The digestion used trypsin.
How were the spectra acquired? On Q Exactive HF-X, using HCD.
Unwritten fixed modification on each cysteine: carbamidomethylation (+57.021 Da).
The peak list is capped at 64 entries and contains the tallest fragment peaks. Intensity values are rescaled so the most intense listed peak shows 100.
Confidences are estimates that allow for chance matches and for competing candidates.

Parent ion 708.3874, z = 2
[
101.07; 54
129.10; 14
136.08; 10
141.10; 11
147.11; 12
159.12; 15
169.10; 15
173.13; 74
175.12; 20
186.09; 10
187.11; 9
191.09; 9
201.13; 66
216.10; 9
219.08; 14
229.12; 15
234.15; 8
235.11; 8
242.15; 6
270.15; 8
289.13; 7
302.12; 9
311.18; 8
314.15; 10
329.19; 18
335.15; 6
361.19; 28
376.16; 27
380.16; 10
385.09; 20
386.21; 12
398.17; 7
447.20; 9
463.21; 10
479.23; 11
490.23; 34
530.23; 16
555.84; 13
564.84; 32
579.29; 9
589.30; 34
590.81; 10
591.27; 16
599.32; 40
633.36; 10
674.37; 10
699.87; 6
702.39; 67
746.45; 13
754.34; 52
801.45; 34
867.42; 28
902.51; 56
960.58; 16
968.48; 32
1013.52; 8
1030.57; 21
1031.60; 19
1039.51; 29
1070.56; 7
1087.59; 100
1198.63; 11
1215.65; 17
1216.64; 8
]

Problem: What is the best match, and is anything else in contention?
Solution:
1. SLQGQTVLVEGER | near certain, 99%

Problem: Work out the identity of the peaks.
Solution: imm Q at 101.07; a2 at 173.13; y1 at 175.12; QG internal at 186.09; b2 at 201.13; LQ internal at 242.15; b3-H2O at 311.18; QGQ internal at 314.15; b3 at 329.19; y3 at 361.19; b4 at 386.21; y4 at 490.23; y5 at 589.30; y11-H2O(2+) at 599.32; p-NH3(2+) at 699.87; y6 at 702.39; y7 at 801.45; y8 at 902.51; y9 at 1030.57; y10-NH3 at 1070.56; y10 at 1087.59; y11-NH3 at 1198.63; y11 at 1215.65
Probable co-eluting peptide: DIM[+15.9949]ATIYQQCR [z=2] - b2 at 229.12; y2 at 335.15; b3 at 376.16; b4 at 447.20; y3 at 463.21; y4 at 591.27; y5 at 754.34; y6 at 867.42; y7 at 968.48; y8 at 1039.51